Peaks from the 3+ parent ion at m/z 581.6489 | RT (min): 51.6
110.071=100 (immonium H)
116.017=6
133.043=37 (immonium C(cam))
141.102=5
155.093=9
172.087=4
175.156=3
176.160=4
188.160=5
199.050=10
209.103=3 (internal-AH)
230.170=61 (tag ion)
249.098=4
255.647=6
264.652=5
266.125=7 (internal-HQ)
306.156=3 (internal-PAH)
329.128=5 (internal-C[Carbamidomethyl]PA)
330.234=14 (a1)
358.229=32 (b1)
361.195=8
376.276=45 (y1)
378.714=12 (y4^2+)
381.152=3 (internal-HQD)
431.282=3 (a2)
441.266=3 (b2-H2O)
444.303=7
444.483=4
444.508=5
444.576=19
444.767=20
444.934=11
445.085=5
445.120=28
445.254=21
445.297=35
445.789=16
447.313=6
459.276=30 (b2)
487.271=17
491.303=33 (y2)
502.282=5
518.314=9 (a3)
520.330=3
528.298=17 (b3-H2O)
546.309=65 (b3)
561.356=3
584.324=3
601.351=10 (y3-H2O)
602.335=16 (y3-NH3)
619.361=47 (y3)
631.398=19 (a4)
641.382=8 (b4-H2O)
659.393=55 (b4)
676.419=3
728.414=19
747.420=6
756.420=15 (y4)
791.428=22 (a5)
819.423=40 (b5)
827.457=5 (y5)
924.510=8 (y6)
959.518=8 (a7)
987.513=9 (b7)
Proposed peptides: {"[TMT6plex]-QTSLC[Carbamidomethyl]PAHQDK[TMT6plex]": 0.99}
Mods: a TMT 6/10/11-plex tag on the N-terminus, carbamidomethylation on C5 and a TMT 6/10/11-plex tag on K11 | Chemical formula: C68[13C]8H125N19[15N]2O23S | Share of listed intensity explained: 71% | Cleavages seen: 10 of 10 | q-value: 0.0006 | Measured neutral mass: 1741.925 Da | Peptide ends: one end was not made by the enzyme | Order not shown by the fragments: none

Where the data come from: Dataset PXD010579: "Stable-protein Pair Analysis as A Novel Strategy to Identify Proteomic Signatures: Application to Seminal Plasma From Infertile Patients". The sample is from Homo sapiens. Sample details: material: seminal plasma. Protein digestion was performed with trypsin. Spectra were recorded on LTQ Orbitrap Velos using HCD fragmentation.